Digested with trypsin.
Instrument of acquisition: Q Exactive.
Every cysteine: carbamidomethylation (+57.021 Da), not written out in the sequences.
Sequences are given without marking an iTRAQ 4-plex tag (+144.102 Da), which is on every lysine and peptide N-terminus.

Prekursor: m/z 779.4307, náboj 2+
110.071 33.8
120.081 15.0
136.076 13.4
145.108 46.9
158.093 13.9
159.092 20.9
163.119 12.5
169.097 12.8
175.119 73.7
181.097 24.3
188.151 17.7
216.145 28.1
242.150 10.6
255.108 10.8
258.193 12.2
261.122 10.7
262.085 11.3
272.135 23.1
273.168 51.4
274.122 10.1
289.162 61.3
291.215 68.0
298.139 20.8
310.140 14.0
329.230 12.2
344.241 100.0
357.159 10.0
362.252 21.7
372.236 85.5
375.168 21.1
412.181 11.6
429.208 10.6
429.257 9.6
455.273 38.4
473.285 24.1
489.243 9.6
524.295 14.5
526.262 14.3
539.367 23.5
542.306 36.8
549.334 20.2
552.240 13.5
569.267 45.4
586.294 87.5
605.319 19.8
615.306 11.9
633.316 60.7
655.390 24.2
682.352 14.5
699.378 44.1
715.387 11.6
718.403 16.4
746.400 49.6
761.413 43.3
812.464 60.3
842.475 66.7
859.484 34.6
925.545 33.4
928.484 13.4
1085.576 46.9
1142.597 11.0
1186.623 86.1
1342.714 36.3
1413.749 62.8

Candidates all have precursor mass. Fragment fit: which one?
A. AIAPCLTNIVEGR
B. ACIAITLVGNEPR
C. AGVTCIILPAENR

C. b and y ions with a match: 4 for A, 3 for B and 17 for C.

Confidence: 99%
Matched peaks:
| m/z | ion |
|---|---|
| 344.241 | a3 |
| 586.294 | y5 |
| 1186.623 | y10 |
| 372.236 | b3 |
| 175.119 | y1 |
| 289.162 | y2 |
| 633.316 | b5 |
| 812.464 | y7 |
| 273.168 | b2 |
| 746.400 | b6 |
| 145.108 | tag ion |
| 1085.576 | y9 |
| 569.267 | y5-NH3 |
| 699.378 | y6 |
| 455.273 | b4-H2O |
| 1342.714 | y12 |
| 859.484 | b7 |
| 925.545 | y8 |
| 216.145 | b1 |
| 473.285 | b4 |
| 272.135 | y2-NH3 |
| 375.168 | int. TCI |
| 298.139 | int. PAE |
| 605.319 | a5 |
| 188.151 | a1 |
| 718.403 | a6 |
| 682.352 | y6-NH3 |
| 158.093 | y1-NH3 |
| 169.097 | int. PA |
| 615.306 | b5-H2O |
| 412.181 | int. PAEN |
| 262.085 | int. TC |
| 274.122 | int. CI |
| 357.159 | int. TCI-H2O |
| 489.243 | y4 |